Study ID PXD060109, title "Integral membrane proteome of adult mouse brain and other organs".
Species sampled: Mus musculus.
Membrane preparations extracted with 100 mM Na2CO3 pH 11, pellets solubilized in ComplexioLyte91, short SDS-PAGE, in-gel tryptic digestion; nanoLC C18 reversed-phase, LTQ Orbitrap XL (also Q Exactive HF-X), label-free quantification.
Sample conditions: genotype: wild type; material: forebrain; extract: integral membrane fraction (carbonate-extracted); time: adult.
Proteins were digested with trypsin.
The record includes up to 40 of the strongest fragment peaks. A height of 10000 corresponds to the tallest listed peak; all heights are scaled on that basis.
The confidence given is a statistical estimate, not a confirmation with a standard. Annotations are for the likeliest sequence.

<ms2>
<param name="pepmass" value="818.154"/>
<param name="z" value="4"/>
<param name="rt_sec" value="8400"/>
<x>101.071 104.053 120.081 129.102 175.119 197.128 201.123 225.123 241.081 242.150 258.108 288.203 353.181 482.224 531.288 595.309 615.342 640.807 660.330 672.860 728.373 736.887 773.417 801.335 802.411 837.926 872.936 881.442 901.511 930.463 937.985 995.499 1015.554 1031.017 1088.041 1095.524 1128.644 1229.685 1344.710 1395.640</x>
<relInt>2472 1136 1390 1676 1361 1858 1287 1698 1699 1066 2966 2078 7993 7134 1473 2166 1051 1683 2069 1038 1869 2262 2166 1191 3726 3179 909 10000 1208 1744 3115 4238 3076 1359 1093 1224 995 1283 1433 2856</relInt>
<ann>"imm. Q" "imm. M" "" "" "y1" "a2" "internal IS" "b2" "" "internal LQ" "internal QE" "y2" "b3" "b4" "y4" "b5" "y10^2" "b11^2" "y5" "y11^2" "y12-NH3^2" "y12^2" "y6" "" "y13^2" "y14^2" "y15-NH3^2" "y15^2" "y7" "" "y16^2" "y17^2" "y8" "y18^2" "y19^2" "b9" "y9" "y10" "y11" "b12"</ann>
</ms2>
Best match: (pyro)-QLQELEDKQNADISAMQDTINKLENELR
P(correct): 0.99
Close rivals: none
Theoretical neutral mass: 3268.5881 Da
Matched intensity: 92%
Bond coverage: 22 of 27
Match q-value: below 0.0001
Residues the ladder does not order: Q1-L2, E6-Q9, N25-E26